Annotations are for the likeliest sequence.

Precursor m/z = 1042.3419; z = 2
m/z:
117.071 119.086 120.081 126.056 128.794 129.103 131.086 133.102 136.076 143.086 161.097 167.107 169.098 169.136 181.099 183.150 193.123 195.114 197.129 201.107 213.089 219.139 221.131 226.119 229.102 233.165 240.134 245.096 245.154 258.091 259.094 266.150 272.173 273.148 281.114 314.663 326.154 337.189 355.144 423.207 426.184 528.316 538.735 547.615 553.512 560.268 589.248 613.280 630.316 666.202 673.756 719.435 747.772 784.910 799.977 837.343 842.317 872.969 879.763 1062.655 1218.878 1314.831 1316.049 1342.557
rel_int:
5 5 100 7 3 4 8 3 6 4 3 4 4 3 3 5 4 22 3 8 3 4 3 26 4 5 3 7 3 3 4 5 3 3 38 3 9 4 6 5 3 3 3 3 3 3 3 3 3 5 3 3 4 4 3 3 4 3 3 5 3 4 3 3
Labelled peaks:
281.114: y2 +FD
589.248: b5
240.134: b2-H2O
666.202: b11-H3PO4^2
120.081: immonium F
Matches:
1. KEDSES(+79.97)S(+79.97)DEDM(+15.99)GFGLFD, low, 55%
Measured neutral mass: 2082.669 Da

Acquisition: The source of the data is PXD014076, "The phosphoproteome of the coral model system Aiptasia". The sample was prepared from Exaiptasia diaphana. Sample details: material: whole anemones; extract: TiO2 phosphopeptide enrichment after high pH fractionation. Enzyme used for proteolysis: trypsin. Fragment peaks have been charge-reduced to 1+ wherever their charge could be determined.